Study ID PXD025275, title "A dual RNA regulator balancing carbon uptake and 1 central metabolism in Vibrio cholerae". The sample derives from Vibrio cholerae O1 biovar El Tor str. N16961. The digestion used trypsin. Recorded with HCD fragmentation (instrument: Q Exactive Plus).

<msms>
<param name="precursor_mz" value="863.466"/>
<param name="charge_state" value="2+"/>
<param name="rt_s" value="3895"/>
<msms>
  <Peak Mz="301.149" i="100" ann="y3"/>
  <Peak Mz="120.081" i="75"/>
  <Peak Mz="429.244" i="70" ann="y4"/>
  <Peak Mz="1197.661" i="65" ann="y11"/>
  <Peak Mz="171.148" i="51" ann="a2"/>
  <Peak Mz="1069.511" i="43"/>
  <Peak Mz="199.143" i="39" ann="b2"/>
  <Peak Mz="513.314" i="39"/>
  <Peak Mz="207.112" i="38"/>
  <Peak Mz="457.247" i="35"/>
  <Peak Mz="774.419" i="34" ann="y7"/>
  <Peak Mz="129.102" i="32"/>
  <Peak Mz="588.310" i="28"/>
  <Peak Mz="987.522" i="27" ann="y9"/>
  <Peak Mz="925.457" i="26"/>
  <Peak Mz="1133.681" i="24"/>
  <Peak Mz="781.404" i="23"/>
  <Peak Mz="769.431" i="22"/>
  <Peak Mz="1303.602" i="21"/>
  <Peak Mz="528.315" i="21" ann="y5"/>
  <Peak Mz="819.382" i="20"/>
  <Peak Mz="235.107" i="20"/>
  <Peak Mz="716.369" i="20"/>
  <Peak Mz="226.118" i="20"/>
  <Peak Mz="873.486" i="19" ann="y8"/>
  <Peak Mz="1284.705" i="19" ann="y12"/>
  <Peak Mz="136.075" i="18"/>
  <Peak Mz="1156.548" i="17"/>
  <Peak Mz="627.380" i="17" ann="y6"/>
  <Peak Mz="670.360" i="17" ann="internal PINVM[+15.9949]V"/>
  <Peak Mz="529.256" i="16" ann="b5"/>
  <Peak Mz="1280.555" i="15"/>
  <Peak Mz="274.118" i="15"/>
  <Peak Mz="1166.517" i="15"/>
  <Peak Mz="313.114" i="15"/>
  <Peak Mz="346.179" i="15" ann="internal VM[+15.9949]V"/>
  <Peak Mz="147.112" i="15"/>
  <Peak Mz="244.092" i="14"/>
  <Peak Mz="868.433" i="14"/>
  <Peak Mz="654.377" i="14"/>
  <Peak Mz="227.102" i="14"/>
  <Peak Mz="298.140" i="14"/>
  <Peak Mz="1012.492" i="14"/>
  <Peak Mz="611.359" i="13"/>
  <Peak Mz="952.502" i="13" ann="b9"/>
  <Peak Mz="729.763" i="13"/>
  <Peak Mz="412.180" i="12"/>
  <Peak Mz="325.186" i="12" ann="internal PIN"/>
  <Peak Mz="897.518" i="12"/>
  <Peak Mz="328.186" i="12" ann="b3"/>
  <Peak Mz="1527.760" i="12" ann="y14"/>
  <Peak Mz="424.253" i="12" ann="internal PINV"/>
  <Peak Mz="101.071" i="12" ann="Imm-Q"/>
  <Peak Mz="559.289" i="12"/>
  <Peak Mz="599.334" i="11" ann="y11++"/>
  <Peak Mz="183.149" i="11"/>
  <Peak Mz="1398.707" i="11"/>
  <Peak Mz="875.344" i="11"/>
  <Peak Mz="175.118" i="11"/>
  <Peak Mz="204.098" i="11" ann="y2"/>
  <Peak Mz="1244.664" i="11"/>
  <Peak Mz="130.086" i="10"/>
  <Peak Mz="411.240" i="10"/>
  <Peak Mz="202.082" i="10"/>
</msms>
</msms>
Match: VVENSPINVM[+15.9949]VVKPQG - high, 99%
PTMs: oxidation on M10 | Theoretical neutral mass: 1724.9131 Da | Source protein: Universal stress protein (VC_0428, Q9KUT7) | Residues: 130-145 | Organism: Vibrio cholerae | Precursor neutral mass: 1724.917 Da | Order taken from the database: P6-I7, Q15-G16